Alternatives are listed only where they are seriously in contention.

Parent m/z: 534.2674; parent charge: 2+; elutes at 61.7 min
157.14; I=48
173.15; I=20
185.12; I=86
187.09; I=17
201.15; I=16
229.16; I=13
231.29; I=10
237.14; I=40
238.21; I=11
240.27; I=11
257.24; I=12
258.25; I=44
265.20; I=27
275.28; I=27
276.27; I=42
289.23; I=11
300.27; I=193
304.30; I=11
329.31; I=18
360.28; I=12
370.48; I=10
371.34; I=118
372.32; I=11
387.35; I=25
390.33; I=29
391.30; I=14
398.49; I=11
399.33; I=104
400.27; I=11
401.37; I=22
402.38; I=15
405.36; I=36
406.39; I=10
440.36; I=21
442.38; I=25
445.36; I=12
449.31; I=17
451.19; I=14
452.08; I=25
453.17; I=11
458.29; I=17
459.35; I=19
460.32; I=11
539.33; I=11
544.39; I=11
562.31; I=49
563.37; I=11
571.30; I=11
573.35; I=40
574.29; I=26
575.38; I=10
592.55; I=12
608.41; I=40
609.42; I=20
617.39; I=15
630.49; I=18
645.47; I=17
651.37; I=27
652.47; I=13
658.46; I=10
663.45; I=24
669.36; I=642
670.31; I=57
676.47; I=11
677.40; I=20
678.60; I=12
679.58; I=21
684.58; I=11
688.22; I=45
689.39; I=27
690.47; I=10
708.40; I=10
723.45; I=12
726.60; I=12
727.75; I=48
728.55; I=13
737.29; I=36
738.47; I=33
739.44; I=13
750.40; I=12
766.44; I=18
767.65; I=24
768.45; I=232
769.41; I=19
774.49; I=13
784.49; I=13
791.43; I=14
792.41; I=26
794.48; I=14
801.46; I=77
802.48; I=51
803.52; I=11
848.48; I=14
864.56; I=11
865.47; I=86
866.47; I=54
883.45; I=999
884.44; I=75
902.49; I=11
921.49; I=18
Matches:
1) ALDVYTEEK - confident
PTMs: none
Molecular formula: C47H74N10O18
Calculated mass: 1066.5183 Da
Mass error: +1.9 ppm
Share of listed intensity explained: 68%
Cleavages seen: 6 of 8
Taxon: Bdellovibrio bacteriovorus
Neutral mass: 1066.520 Da
Residues the ladder does not order: A1-L2, E8-K9
Peak annotations: a2 (157.14) | b2 (185.12) | y2-H2O (258.25) | y2 (276.27) | b3 (300.27) | a4 (371.34) | y3-H2O (387.35) | b4 (399.33) | b4 13C (400.27) | y3 (405.36) | y3 13C (406.39) | y7^2+ (442.38) | b5 (562.31) | b5 13C (563.37) | y5-H2O (651.37) | y5-H2O 13C (652.47) | b6 (663.45) | y5 (669.36) | y5 13C (670.31) | y6 (768.45) | y6 13C (769.41) | b7 (792.41) | y7-H2O (865.47) | y7 (883.45) | y7 13C (884.44)

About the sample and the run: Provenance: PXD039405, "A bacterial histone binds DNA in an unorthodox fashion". Recorded for this sample: organism: Bdellovibrio bacteriovorus; material: cells; extract: sucrose gradient top fraction (soluble cytosolic proteins); method: LTQ Orbitrap Velos, CID, 120 min stepped gradient. Proteolysis: trypsin. The data were collected using CID fragmentation. Fragment masses are of low resolution, good to about 0.5 m/z.